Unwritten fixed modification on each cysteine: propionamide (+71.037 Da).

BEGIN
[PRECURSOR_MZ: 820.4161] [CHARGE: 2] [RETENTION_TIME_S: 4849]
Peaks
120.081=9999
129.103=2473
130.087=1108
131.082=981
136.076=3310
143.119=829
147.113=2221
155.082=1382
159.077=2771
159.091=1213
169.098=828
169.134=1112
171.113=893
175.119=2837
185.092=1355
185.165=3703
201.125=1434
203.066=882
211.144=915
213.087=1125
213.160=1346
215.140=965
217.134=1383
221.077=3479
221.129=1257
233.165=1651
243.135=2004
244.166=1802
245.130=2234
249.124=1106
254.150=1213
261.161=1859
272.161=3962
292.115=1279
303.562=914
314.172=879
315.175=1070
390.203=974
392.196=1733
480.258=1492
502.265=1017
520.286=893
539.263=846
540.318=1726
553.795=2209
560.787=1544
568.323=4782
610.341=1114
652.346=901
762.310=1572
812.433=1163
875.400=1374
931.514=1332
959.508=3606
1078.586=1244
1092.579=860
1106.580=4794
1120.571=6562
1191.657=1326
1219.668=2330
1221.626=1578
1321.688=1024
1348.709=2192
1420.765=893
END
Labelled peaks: y2 +SD at 221.08, y3 +A at 292.12, b2 +GT at 159.08, b3 +R at 315.18, b6 +PGV at 568.32, b8 +PF at 812.43, b9 +F at 959.51, b9^2 at 480.26, b10 +F at 1106.58, b10^2 at 553.80, b11 +L at 1219.67, b11^2 at 610.34, b12 +E at 1348.71, y2-H2O at 203.07, a2 at 131.08, a9 at 931.51, a10 at 1078.59, int. PGV at 254.15, int. LEA at 314.17, int. FLE at 390.20, int. PFF at 392.20, int. PFFF at 539.26, immonium F at 120.08
Top hit: GTRPGVPFFFLEASD, good, 90%
Elemental formula: C77H110N18O22
Calculated mass: 1638.8042 Da
Mass error: +8.2 ppm
Matched intensity: 43%
Bond coverage: 9 of 14
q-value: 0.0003
Protein: Cadherin-16 (CDH16, Q5E9G7)
Residues: 138-152
Species: Bos taurus
Neutral mass: 1638.818 Da
Residues whose order the peaks leave open: G1-T2, P4-V6, P7-F8, S14-D15

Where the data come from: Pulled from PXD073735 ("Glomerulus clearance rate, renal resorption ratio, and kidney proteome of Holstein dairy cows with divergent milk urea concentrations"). Biological source: Bos taurus. Sample details: strain: German Holstein; material: kidney cortex and medulla; medium: total mixed ration, 15% crude protein. Protease used: trypsin. Instrument for these spectra: Q Exactive HF.